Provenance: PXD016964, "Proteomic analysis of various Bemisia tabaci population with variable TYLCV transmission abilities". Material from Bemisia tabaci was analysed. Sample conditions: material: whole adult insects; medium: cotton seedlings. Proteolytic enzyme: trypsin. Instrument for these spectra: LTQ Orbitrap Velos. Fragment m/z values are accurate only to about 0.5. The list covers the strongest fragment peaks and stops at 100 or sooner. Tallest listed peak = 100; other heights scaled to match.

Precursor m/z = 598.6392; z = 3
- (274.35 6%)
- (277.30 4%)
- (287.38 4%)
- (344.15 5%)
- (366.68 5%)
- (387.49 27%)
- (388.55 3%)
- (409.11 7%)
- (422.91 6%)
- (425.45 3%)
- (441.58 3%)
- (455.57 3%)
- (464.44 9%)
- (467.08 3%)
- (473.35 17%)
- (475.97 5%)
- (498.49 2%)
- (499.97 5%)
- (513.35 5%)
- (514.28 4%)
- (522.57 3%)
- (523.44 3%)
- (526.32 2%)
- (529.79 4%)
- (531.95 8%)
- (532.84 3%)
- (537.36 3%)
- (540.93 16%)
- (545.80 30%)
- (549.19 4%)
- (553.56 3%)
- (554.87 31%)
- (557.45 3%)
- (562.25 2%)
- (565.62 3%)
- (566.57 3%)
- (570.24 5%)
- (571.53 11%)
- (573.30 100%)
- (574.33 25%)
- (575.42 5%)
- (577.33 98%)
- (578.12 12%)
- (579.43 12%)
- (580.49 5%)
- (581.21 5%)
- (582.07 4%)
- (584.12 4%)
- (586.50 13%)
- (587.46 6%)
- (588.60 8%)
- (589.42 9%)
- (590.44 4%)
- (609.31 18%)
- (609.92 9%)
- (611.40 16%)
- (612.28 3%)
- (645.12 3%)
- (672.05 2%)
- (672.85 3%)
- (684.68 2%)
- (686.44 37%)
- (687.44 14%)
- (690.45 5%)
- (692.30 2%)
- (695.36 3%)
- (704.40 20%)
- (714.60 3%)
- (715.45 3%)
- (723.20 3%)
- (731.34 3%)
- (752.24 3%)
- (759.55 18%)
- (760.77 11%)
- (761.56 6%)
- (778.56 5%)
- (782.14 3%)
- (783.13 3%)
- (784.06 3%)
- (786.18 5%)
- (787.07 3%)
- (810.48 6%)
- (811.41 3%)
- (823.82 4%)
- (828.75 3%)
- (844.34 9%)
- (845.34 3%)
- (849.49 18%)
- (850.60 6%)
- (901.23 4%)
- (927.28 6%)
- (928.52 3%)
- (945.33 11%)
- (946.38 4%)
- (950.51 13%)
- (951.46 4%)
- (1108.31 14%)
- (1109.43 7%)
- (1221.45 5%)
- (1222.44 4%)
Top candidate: M[Oxidation]EYHPGITYLWIVR [firm, 99%]
Molecular formula: C85H124N20O21S
Monoisotopic mass: 1792.8971 Da
Error: -0.7 ppm
Bonds covered: 8 of 13
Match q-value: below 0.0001
From protein: Uncharacterized protein (BEMITA_LOCUS3191, A0A9P0A0N4)
Organism: Bemisia tabaci
Measured neutral mass: 1792.896 Da
Peak labels:
573.30,y4
686.44,y5
849.49,y6
950.51,y7
609.31,y10^2+
759.55,y12^2+
577.33,b4
731.34,b6
844.34,b7
945.33,b8
473.35,b8^2+
1108.31,b9
554.87,b9^2+
1221.45,b10
611.40,b10^2+
704.40,b11^2+
464.44,b8-H2O^2+
545.80,b9-H2O^2+
574.33,y4 M+1
687.44,y5 M+1
845.34,b7 M+1
850.60,y6 M+1
946.38,b8 M+1
951.46,y7 M+1
1109.43,b9 M+1
1222.44,b10 M+1